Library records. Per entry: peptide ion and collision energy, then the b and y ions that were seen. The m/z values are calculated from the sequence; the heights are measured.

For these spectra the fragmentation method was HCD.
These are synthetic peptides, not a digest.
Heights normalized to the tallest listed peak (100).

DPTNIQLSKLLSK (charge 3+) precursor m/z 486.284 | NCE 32
147.113 28 y1+
213.087 40 b2+
234.145 52 y2+
294.708 5 y5++
314.135 18 b3+
338.224 24 y6++
347.229 30 y3+
394.766 34 y7++
428.178 18 b4+
458.795 35 y8++
460.313 39 y4+
515.337 49 y9++
541.262 20 b5+
572.358 54 y10++
588.408 27 y5+
622.882 100 y11++
669.320 10 b6+
671.409 13 y12++
675.440 76 y6+
782.404 3 b7+
788.524 78 y7+
869.436 1 b8+
916.583 48 y8+
1029.667 15 y9+

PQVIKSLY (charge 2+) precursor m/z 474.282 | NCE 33
182.081 47 y1+
226.119 100 b2+
295.165 12 y2+
325.187 48 b3+
327.203 13 b6++
383.745 12 b7++
438.271 24 b4+
510.292 44 y4+
566.366 8 b5+
623.376 26 y5+
653.398 14 b6+
722.445 30 y6+
766.482 4 b7+
850.503 15 y7+

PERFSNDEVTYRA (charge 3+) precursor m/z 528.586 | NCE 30
227.103 2 b2+
246.156 3 y2+
255.637 6 y4++
305.171 4 y5++
309.156 3 b5++
366.177 5 b6++
383.204 3 b3+
409.219 19 y3+
423.691 59 b7++
488.212 34 b8++
510.267 100 y4+
537.746 5 b9++
609.336 52 y5+
617.304 6 b5+
679.328 7 y11++
731.347 10 b6+
738.378 13 y6+
743.850 14 y12++
846.374 20 b7+
853.405 4 y7+
975.417 31 b8+

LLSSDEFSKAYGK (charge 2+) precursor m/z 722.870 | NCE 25
147.113 4 y1+
204.134 20 y2+
227.175 40 b2+
314.207 9 b3+
367.198 10 y3+
438.235 11 y4+
465.240 1 y8++
516.266 6 b5+
522.753 3 y9++
566.269 10 y10++
566.330 5 y5+
609.786 100 y11++
645.309 3 b6+
653.362 8 y6+
666.328 34 y12++
792.377 2 b7+
800.430 13 y7+
929.473 13 y8+
1007.504 3 b9+
1044.500 12 y9+
1078.542 8 b10+
1131.532 18 y10+
1218.564 74 y11+
1241.605 10 b11+
1298.626 3 b12+
1331.648 2 y12+

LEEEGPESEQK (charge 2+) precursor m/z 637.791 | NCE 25
147.113 8 y1+
243.134 94 b2+
275.171 8 y2+
359.174 3 y6++
372.177 26 b3+
387.685 5 y7++
404.214 5 y3+
452.206 2 y8++
491.246 20 y4+
501.219 21 b4+
516.728 18 y9++
558.241 9 b5+
581.249 10 y10++
620.289 5 y5+
717.341 37 y6+
774.363 76 y7+
784.336 4 b7+
871.368 2 b8+
903.405 42 y8+
1000.411 3 b9+
1032.448 100 y9+
1128.469 3 b10+
1161.491 13 y10+

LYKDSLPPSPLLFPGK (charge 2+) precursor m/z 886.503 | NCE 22
301.187 17 y3+
405.250 2 b3+
448.255 6 y4+
520.277 5 b4+
607.309 4 b5+
720.393 74 b6+
748.430 11 y14++
771.476 2 y7+
817.445 4 b7+
829.961 2 y15++
955.561 4 y9+
1001.530 2 b9+
1052.614 100 y10+
1165.698 3 y11+
1252.730 3 y12+
1324.751 3 b12+
1367.757 6 y13+
1471.820 8 b13+

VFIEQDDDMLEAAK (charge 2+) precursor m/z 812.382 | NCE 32
147.113 8 y1+
218.150 10 y2+
247.144 100 b2+
289.187 19 y3+
360.228 12 b3+
418.230 23 y4+
489.271 4 b4+
531.314 14 y5+
568.250 2 y10++
662.354 13 y6+
777.381 10 y7+
892.408 13 y8+
1007.435 26 y9+
1135.494 20 y10+
1264.536 35 y11+
1377.620 17 y12+
1524.689 1 y13+

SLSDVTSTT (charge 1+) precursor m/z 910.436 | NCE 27
201.123 29 b2+
221.113 12 y2+
288.155 10 b3+
308.145 2 y3+
403.182 100 b4+
409.193 13 y4+
502.251 60 b5+
508.261 9 y5+
603.298 57 b6+
690.330 19 b7+
710.320 8 y7+
791.378 13 b8+